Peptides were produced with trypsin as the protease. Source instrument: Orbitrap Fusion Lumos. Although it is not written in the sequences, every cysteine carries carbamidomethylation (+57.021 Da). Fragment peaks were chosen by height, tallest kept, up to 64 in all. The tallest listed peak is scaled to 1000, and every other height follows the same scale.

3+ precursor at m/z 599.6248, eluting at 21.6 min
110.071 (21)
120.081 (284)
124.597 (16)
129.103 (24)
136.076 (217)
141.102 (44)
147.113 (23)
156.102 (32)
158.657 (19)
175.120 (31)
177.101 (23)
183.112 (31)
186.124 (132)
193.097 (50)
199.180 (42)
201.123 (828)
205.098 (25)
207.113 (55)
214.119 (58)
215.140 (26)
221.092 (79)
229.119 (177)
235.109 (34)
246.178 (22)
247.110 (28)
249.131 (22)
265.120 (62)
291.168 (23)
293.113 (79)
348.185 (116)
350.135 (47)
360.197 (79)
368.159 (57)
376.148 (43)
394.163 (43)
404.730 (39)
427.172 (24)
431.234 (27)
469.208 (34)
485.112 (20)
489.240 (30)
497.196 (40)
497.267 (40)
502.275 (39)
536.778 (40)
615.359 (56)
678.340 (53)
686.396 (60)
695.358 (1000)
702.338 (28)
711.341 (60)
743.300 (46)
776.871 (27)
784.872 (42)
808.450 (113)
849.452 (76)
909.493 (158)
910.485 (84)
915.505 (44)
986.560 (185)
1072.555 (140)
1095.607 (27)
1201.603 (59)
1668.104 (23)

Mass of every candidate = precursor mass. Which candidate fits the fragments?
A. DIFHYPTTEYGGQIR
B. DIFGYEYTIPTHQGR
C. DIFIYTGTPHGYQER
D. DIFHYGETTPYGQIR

(B)
Matches (b and y ions) = 4 for A, 15 for B, 4 for C and 4 for D.

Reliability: very strong
Ions assigned:
  175.120 y1
  360.197 y3
  497.267 y4
  249.131 y4 2+
  695.358 y6
  348.185 y6 2+
  808.450 y7
  404.730 y7 2+
  909.493 y8
  1072.555 y9
  536.778 y9 2+
  1201.603 y10
  711.341 y12 2+
  784.872 y13 2+
  229.119 b2
  678.340 y6-NH3
  702.338 y12-H2O 2+
  201.123 a2
  177.101 internal FG-CO
  193.097 internal GY-CO
  205.098 internal FG
  215.140 internal TI
  221.092 internal GY
  247.110 internal YT-H2O
  265.120 internal YT
  293.113 internal YE
  350.135 internal GYE
  368.159 internal FGY
  376.148 internal EYT-H2O
  394.163 internal EYT
  110.071 immonium H
  120.081 immonium F
  136.076 immonium Y
Another precursor seems to contribute: SFIYALAAQGR (2+, m/z 598.82): b2 235.109, y4 431.234, y5 502.275, y6 615.359, y7 686.396